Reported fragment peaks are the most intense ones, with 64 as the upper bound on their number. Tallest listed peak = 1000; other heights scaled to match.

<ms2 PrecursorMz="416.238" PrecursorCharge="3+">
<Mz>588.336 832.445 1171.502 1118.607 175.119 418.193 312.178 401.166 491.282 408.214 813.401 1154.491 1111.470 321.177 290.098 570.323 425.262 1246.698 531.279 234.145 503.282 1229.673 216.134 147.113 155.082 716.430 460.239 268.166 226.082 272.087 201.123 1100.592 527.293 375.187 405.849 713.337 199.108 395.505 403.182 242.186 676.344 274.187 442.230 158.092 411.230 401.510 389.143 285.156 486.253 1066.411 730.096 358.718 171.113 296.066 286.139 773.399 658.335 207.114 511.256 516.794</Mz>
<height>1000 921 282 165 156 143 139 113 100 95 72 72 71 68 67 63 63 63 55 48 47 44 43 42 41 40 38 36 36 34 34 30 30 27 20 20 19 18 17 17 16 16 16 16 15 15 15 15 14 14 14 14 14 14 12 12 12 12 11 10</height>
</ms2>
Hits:
#1 KSSDIKPGLSSK	99%
Calculated monoisotopic mass: 1245.6929 Da | Bond coverage: 9 of 11 | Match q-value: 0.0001
Annotation: y6 (588.336); y11 (1118.607); b4 (418.193); b4-NH3 (401.166); y5 (491.282); y3 (321.177); int(SSD) (290.098); y6-H2O (570.323); parent (1246.698); b5 (531.279); y2 (234.145); a5 (503.282); b2 (216.134); y1 (147.113); int(PG) (155.082); y7 (716.430); int(PGL) (268.166); int(SSD-H2O) (272.087); int(LS) (201.123); b11 (1100.592); b2-NH3 (199.108); int(SSDI) (403.182); int(IK) (242.186); int(PGLSS) (442.230); b3-H2O (285.156); y7++ (358.718); int(GL) (171.113); b3-NH3 (286.139)

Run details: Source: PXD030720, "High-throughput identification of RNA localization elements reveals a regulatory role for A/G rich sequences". The sample under study is from Mus musculus. Conditions of this sample: material: RNA pull-down eluate from differentiated neuronal cell lysate; extract: desthiobiotinylated RNA affinity purification. Digestion: trypsin. Acquisition was done on Q Exactive HF. Charge deconvolution was applied to those fragments whose charge was readable.